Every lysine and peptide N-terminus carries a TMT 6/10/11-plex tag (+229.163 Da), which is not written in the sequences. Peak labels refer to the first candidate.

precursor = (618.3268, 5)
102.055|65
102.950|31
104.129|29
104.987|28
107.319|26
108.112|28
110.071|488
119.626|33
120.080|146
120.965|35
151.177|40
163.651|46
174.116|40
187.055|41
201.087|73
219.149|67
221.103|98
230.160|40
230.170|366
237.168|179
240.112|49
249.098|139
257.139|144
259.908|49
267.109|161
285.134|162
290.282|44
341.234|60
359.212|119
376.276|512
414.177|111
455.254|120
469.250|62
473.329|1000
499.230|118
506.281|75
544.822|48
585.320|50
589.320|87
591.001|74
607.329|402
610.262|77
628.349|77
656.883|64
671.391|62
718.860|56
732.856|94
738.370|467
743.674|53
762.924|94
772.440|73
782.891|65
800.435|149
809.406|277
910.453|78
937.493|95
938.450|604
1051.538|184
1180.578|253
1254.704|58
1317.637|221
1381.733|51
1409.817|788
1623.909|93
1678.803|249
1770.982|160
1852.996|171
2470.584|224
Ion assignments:
102.055: imm. E
110.071: imm. H
120.080: imm. F
201.087: int AE
230.170: cleaved tag
237.168: y2²⁺
249.098: int EH-H2O
257.139: int HF-CO
267.109: int EH
285.134: int HF
359.212: b1
376.276: y1
414.177: int EHF
473.329: y2
499.230: int HFVD
506.281: b2
589.320: b3-H2O
591.001: y11³⁺
607.329: b3
656.883: y7²⁺
671.391: int PSEK
732.856: b10²⁺
738.370: b4
762.924: y9²⁺
800.435: int PSEKE
809.406: b5
910.453: a6
937.493: int PSEKEH
938.450: b6
1051.538: b7
1180.578: b8
1317.637: b9
1409.817: y8
1623.909: y10
1678.803: b12
1770.982: y11
Possible peptides: {"EFTMAEIEHFVDPSEKEHPK": "99%"}
Chemical formula: C131[13C]12H218N29[15N]3O41S
Precursor mass error: -0.5 ppm
Intensity explained: 81%
Cleavages seen: 15 of 19
Protein's organism: Canis lupus
Measured neutral mass: 3086.598 Da
Stretches of unproven order: S14-H18

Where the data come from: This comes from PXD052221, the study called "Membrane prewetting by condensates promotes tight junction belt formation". Organism of origin: Canis lupus familiaris. Conditions of this sample: strain: MDCK-II. Enzyme used for proteolysis: trypsin. Recorded on Orbitrap Fusion Lumos.